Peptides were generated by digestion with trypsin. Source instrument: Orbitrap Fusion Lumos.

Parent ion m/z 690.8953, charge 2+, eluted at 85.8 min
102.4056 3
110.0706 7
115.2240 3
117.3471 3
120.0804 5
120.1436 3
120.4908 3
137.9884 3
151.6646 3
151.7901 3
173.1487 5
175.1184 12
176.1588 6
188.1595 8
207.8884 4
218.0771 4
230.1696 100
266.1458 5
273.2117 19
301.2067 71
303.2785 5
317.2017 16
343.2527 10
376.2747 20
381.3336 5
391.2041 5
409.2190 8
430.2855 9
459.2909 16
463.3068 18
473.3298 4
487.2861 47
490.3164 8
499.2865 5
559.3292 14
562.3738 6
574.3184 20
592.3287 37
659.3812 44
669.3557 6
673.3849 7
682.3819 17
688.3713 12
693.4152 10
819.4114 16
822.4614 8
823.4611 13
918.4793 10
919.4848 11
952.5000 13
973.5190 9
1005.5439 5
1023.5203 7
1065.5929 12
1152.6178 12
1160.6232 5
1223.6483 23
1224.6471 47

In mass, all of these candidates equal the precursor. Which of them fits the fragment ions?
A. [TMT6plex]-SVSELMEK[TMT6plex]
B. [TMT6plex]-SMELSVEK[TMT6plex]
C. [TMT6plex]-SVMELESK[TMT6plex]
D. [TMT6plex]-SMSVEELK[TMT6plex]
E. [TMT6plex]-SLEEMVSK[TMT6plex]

E

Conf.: 0.99
Labelled peaks:
230.1696,intact tag
317.2017,b1
376.2747,y1
430.2855,b2
463.3068,y2
559.3292,b3
562.3738,y3
682.3819,prec-17^2
688.3713,b4
693.4152,y4
819.4114,b5
822.4614,y5
918.4793,b6
919.4848,b6 iso1